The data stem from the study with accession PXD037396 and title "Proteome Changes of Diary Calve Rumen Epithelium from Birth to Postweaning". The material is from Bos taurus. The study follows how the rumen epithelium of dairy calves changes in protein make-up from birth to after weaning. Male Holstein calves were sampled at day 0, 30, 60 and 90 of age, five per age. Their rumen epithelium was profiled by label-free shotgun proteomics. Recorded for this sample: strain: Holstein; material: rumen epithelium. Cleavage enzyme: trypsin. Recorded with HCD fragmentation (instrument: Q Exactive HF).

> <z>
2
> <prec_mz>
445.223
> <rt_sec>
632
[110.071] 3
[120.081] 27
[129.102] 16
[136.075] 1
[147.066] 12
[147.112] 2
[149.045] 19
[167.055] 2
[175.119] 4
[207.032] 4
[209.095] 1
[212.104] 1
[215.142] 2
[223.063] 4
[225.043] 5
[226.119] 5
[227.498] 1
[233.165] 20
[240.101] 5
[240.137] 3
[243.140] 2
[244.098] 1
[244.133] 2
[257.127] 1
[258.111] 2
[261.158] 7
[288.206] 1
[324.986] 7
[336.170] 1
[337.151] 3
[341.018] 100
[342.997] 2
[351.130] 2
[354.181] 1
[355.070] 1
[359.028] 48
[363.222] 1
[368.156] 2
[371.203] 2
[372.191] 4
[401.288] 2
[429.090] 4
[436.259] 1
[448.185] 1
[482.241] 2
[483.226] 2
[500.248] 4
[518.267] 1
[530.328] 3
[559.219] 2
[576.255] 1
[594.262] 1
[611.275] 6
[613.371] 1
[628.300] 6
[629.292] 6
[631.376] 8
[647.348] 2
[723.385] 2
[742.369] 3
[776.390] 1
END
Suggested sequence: [Gln->pyro-Glu]-QQIFENK, 98%
Modifications: cyclisation to pyroglutamate on the N-terminus | Formula: C40H60N10O13 | Monoisotopic mass: 888.4341 Da | Explained intensity: 22% | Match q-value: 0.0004 | From protein: non-specific serine/threonine protein kinase (SLK, G3X696) | Position in protein: 479-485 | Species: Bos taurus | Observed mass: 888.431 Da
Assigned peaks:
* 120.081 = F immonium
* 129.102 = y1-H2O
* 147.112 = y1
* 212.104 = a2
* 240.101 = b2
* 244.133 = y2-NH3
* 261.158 = y2
* 372.191 = y3-H2O
* 482.241 = b4-H2O
* 483.226 = b4-NH3
* 500.248 = b4
* 611.275 = b5-H2O
* 629.292 = b5